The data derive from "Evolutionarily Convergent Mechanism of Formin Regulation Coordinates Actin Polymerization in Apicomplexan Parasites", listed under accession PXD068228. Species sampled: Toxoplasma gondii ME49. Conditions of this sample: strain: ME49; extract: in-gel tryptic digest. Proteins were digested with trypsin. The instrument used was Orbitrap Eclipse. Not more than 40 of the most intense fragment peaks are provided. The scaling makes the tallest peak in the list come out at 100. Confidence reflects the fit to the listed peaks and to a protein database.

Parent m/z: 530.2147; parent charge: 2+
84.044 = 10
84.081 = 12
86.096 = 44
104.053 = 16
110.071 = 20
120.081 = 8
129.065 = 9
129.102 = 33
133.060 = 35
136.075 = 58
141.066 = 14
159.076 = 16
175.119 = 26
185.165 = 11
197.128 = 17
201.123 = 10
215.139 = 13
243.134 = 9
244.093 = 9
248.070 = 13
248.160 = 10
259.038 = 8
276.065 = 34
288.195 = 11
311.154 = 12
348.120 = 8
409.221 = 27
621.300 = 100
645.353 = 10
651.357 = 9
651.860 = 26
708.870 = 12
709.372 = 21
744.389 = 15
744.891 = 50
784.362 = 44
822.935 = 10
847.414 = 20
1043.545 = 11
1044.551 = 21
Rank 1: DC[+57.0215]YPDSFR (confidence 0.98)
Modified residues: carbamidomethylation on C2
Molecular formula: C45H62N12O16S
Theoretical neutral mass: 1058.4127 Da
Precursor error: +2.0 ppm
Bonds covered: 4 of 7
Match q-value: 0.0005
Organism: Toxoplasma gondii
Precursor neutral mass: 1058.415 Da
Residues whose order the peaks leave open: D1-C2, P4-D5, S6-F7
Ions assigned: 120.081 is F immonium; 136.075 is Y immonium; 175.119 is y1; 248.070 is a2; 276.065 is b2; 311.154 is y5 2+; 409.221 is y3; 621.300 is y5; 784.362 is y6